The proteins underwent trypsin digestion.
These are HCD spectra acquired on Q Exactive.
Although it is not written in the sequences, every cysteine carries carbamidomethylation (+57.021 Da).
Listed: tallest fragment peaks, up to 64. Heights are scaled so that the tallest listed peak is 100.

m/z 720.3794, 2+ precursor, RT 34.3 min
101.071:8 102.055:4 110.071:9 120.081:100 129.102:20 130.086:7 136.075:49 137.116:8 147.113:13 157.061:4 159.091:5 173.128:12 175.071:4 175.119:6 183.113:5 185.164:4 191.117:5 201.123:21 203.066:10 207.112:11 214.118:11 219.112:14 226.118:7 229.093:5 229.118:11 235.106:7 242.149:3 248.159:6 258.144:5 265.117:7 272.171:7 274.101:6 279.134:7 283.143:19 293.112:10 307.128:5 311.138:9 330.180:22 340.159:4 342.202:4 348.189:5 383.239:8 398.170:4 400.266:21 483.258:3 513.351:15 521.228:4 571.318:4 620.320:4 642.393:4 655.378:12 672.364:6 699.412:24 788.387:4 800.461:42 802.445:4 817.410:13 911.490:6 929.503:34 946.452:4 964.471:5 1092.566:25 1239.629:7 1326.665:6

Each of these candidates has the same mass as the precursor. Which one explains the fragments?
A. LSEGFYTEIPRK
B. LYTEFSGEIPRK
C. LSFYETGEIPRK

Candidate C, LSFYETGEIPRK. The b and y ions that match come to 8 for A, 6 for B and 13 for C.

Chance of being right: 0.99
Annotation: 102.055 is immonium E; 120.081 is immonium F; 129.102 is y1-H2O; 130.086 is y1-NH3; 136.075 is immonium Y; 147.113 is y1; 173.128 is a2; 183.113 is b2-H2O; 201.123 is b2; 207.112 is internal SF-CO; 235.106 is internal SF; 265.117 is internal YE-CO; 283.143 is internal FY-CO; 293.112 is internal YE; 311.138 is internal FY; 330.180 is b3-H2O; 348.189 is b3; 383.239 is y3-NH3; 398.170 is internal SFY; 400.266 is y3; 513.351 is y4; 620.320 is y10^2; 642.393 is y5; 699.412 is y6; 800.461 is y7; 911.490 is y8-H2O; 929.503 is y8; 1092.566 is y9; 1239.629 is y10; 1326.665 is y11